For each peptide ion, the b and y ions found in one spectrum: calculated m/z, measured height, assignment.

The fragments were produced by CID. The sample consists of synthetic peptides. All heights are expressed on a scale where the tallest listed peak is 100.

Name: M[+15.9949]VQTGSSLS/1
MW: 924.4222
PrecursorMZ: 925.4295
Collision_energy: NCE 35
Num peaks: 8
375.1697 5 b3
476.2173 7 b4
533.2388 9 b5
551.2672 16 y6
620.2708 13 b6
679.3257 23 y7
707.3029 12 b7
820.3869 100 b8

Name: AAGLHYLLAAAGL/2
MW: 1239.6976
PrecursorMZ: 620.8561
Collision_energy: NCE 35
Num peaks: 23
189.1234 8 y2
260.1605 22 y3
313.1870 3 b4
331.1976 16 y4
402.2347 13 y5
450.2459 3 b5
455.7609 11 b9^2
464.7662 2 y9^2
491.2794 71 b10^2
515.3188 14 y6
521.3082 6 y10^2
526.7980 87 b11^2
549.8190 9 y11^2
555.3087 100 b12^2
585.3375 52 y12^2
613.3093 4 b6
726.3933 13 b7
791.4662 4 y8
839.4774 30 b8
910.5145 51 b9
981.5516 78 b10
1052.5887 37 b11
1109.6102 14 b12

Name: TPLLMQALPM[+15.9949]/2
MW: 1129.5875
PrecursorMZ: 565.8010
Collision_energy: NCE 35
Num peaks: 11
166.0532 7 y1
199.1077 3 b2
263.1060 100 y2
376.1901 12 y3
425.2758 1 b4
447.2272 4 y4
556.3163 65 b5
755.4120 1 b7
819.4103 3 y7
868.4961 28 b8
965.5488 7 b9

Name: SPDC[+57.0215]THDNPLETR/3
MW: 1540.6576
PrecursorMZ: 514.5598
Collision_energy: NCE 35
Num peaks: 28
185.0921 6 b2
259.6503 1 y4^2
276.1666 30 y2
300.1190 4 b3
308.1767 25 y5^2
349.6318 2 b6^2
365.1981 3 y6^2
405.2092 27 y3
407.1452 10 b7^2
422.7116 2 y7^2
460.1497 2 b4
464.1667 27 b8^2
491.2411 4 y8^2
518.2933 2 y4
541.7649 9 y9^2
561.1973 2 b5
569.2351 7 b10^2
615.3461 39 y5
621.7802 20 y10^2
633.7564 16 b11^2
679.2937 100 y11^2
698.2562 3 b6
727.8201 8 y12^2
729.3890 9 y6
813.2832 2 b7
844.4159 5 y7
927.3261 8 b8
1082.5225 1 y9

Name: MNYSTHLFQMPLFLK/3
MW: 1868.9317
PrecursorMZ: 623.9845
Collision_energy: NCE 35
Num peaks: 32
246.0907 11 b2
260.1969 1 y2
309.2047 4 y5^2
374.7249 2 y6^2
407.2653 2 y3
409.1540 5 b3
424.1920 2 b7^2
438.7542 3 y7^2
496.1860 2 b4
497.7262 4 b8^2
512.2885 3 y8^2
520.3494 1 y4
561.7555 11 b9^2
568.8304 3 y9^2
597.2337 1 b5
617.4021 28 y5
637.3599 4 y10^2
687.8837 11 y11^2
731.3998 31 y12^2
732.3441 18 b12^2
734.2927 2 b6
748.4426 17 y6
805.8784 3 b13^2
812.9315 100 y13^2
847.3767 3 b7
862.4203 3 b14^2
869.9529 96 y14^2
876.5012 14 y7
994.4451 2 b8
1023.5696 6 y8
1122.5037 3 b9
1136.6537 2 y9

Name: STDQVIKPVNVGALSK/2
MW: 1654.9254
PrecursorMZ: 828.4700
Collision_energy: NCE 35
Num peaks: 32
304.1139 2 b3
347.2289 3 y3
418.2660 2 y4
432.1725 6 b4
475.2875 7 y5
506.8111 1 y10^2
531.2409 16 b5
563.3531 1 y11^2
574.3559 5 y6
591.3299 3 b11^2
612.8873 1 y12^2
619.8406 1 b12^2
644.3250 13 b6
655.3591 3 b13^2
676.9166 20 y13^2
688.3988 7 y7
734.4301 12 y14^2
755.4172 3 b15^2
772.4199 2 b7
784.9540 1 y15^2
787.4672 2 y8
884.5200 100 y9
968.5411 3 b9
1012.6149 57 y10
1082.5841 3 b10
1125.6990 52 y11
1181.6525 6 b11
1224.7675 10 y12
1238.6740 2 b12
1309.7111 6 b13
1422.7952 7 b14
1509.8271 3 b15

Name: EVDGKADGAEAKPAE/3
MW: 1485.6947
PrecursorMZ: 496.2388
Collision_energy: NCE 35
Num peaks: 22
148.0604 6 y1
229.1183 5 b2
258.1448 5 y5^2
316.1503 10 y3
322.6661 24 y6^2
358.1665 9 b7^2
386.6772 8 b8^2
422.1958 6 b9^2
444.2453 28 y4
479.7274 15 y10^2
486.7171 18 b10^2
515.2824 100 y5
543.7749 3 y11^2
572.2856 11 y12^2
600.2988 3 b6
629.7991 97 y13^2
634.8095 1 b13^2
644.3250 65 y6
670.3281 23 b14^2
679.3333 3 y14^2
715.3257 3 b7
843.3843 3 b9